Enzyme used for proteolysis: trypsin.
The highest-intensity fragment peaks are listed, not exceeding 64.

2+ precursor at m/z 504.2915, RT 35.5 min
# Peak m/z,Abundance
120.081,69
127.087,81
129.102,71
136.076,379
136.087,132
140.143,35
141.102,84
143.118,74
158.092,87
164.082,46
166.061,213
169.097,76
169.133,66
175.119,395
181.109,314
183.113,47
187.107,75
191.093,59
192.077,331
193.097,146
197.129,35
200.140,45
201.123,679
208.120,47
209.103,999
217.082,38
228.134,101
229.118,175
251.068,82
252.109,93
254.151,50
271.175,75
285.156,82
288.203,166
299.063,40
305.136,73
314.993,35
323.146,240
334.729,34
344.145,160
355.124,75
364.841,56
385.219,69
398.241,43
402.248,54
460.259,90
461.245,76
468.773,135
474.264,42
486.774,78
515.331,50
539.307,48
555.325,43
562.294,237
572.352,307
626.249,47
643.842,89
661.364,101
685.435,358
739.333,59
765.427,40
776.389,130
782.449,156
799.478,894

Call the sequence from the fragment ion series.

The uncharged mass of the precursor at m/z 504.2915 (2+) is 1006.568 Da.

The y ions, taken from the C-terminus, build up from water plus a proton (19.018):
y1 175.119: +156.101 = R
y2 288.203: +113.084 = L/I
y3 402.248: +114.045 = N
y4 515.331: +113.083 = L/I
y5 572.352: +57.021 = G
y6 685.435: +113.083 = L/I
y7 799.478: +114.043 = N
Subtracting the last y ion from MH+: 208.10 = maybe A + H; order not shown

From the N-terminus, the b series, with one proton (1.007) as its origin:
b2 209.103: +208.096 = maybe A + H; order not shown
b3 323.146: +114.043 = N

These singly charged ions give only part of the sequence: <208.096>NLGLNLR. Leu and Ile weigh the same, so both are written L.

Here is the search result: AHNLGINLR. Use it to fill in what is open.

AH accounts for the 208.096 gap (calc. 208.096).
Whole peptide: calculated 1006.567 Da, measured 1006.568.

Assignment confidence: almost certain
Fragment assignments: 209.103 (b2) | 799.478 (y7) | 175.119 (y1) | 685.435 (y6) | 181.109 (a2) | 572.352 (y5) | 323.146 (b3) | 288.203 (y2) | 782.449 (y7-NH3) | 468.773 (y8++) | 228.134 (internal NL) | 252.109 (internal HN) | 460.259 (y8-NH3++) | 158.092 (y1-NH3) | 285.156 (internal NLG) | 271.175 (y2-NH3) | 305.136 (b3-H2O) | 385.219 (y3-NH3) | 191.093 (b2-H2O) | 402.248 (y3) | 515.331 (y4) | 200.140 (internal NL-CO) | 398.241 (internal NLGI) | 555.325 (y5-NH3)